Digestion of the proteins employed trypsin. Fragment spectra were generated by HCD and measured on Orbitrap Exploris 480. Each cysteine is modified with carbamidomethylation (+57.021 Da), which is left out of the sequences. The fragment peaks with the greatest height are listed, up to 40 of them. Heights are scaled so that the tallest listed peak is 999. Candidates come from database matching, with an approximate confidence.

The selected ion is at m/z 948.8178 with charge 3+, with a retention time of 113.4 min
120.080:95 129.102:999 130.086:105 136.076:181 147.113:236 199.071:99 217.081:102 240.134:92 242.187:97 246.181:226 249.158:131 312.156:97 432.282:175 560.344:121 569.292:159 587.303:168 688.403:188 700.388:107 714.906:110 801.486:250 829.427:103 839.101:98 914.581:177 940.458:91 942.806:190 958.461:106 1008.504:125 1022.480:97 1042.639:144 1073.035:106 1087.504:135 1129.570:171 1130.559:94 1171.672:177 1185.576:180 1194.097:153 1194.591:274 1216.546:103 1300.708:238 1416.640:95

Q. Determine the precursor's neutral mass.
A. The value is 2843.432 Da, the product of (m/z − 1.00728) and 3.

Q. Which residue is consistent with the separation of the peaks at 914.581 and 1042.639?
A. A residue mass of 128.059, that of glutamine (Q), matches the observed gap of 128.058.

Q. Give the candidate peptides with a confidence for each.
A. ESLKELEEEEAEKEEQLLQQSVVK (almost certain, 99%)

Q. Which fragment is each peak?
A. 147.113 [y1], 246.181 [y2], 432.282 [y4], 560.344 [y5], 688.403 [y6], 801.486 [y7], 914.581 [y8], 1042.639 [y9], 1171.672 [y10], 1300.708 [y11], 714.906 [y12²⁺], 1008.504 [y17²⁺], 1073.035 [y18²⁺], 1129.570 [y19²⁺], 1194.097 [y20²⁺], 839.101 [y21³⁺], 217.081 [b2], 587.303 [b5], 700.388 [b6], 829.427 [b7], 958.461 [b8], 1087.504 [b9], 1216.546 [b10], 1416.640 [b12], 1022.480 [b17²⁺], 129.102 [y1-H2O], 130.086 [y1-NH3], 1185.576 [y20-NH3²⁺], 199.071 [b2-H2O], 312.156 [b3-H2O], 569.292 [b5-H2O], 940.458 [b8-H2O], 942.806 [precursor-H2O³⁺], 242.187 [internal-LK], 1194.591 [y20²⁺ iso1]